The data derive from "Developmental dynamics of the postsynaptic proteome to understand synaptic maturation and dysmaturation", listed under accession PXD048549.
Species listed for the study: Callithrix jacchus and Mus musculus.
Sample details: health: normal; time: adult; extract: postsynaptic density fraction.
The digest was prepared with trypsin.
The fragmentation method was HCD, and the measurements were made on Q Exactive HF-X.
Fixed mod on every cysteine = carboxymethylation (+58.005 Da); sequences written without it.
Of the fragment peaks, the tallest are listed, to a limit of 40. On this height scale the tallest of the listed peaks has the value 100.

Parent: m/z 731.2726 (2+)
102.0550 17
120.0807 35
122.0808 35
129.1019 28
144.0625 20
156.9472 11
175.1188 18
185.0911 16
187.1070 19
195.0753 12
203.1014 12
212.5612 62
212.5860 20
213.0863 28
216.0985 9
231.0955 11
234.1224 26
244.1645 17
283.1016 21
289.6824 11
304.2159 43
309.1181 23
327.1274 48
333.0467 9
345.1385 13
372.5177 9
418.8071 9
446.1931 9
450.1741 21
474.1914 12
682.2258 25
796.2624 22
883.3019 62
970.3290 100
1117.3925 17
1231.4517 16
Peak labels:
175.1188,y(1)
450.1741,y(4)
682.2258,y(6)
796.2624,y(7)
883.3019,y(8)
970.3290,y(9)
1117.3925,y(10)
1231.4517,y(11)
231.0955,b(2)
345.1385,b(3)
213.0863,b(2)-H2O
327.1274,b(3)-H2O
474.1914,b(4)-H2O
102.0550,a(1)
203.1014,a(2)
216.0985,int(TN)
120.0807,Imm-F
Sequences that fit:
  ETNFSSNCAGCGR - very strong
Molecular formula: C55H84N18O25S2; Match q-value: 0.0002; Source protein: Actin binding LIM protein 1 (ABLIM1, A0A8I3X1E2); Location: 318-330; Species: Callithrix jacchus; Observed mass: 1460.531 Da